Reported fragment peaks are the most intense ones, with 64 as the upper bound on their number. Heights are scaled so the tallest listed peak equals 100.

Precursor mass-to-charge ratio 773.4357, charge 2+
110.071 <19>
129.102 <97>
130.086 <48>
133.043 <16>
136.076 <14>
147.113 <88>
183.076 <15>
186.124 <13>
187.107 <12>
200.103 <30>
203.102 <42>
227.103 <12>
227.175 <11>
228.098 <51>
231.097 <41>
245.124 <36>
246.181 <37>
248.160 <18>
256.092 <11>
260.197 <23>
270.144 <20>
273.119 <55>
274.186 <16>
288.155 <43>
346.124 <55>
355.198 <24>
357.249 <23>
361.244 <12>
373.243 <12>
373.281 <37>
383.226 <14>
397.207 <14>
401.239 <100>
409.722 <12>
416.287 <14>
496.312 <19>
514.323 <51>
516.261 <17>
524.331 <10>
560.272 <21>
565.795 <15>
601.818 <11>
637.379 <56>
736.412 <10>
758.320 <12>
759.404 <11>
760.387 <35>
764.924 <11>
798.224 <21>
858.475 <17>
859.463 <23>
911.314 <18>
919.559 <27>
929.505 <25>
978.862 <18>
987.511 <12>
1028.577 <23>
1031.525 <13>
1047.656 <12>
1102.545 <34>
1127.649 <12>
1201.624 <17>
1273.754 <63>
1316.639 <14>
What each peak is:
- 129.102: y1-H2O
- 130.086: y1-NH3
- 136.076: immonium Y
- 147.113: y1
- 245.124: a2
- 246.181: y2
- 256.092: b2-NH3
- 273.119: b2
- 355.198: internal PEK
- 416.287: y4
- 516.261: b9++
- 524.331: y10++
- 565.795: b10++
- 637.379: y12++
- 764.924: p-NH3++
- 919.559: y9
- 1031.525: b9
- 1047.656: y10
- 1201.624: b11
- 1273.754: y12
First choice: (+57.02)-NTPEKGYLAVAVVK [65%]

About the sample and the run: The sample is from Homo sapiens. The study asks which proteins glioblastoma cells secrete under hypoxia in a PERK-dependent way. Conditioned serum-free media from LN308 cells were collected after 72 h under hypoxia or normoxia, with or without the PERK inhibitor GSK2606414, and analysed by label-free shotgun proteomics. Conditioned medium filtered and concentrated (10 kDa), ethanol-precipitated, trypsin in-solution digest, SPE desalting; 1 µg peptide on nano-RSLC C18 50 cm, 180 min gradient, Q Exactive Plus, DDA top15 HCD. Experimental condition: strain: LN308 glioblastoma cell line; material: conditioned medium (secretome); medium: serum-free DMEM; extract: ethanol-precipitated proteins, tryptic digest. The proteins underwent trypsin digestion. Precursor fragmentation: HCD.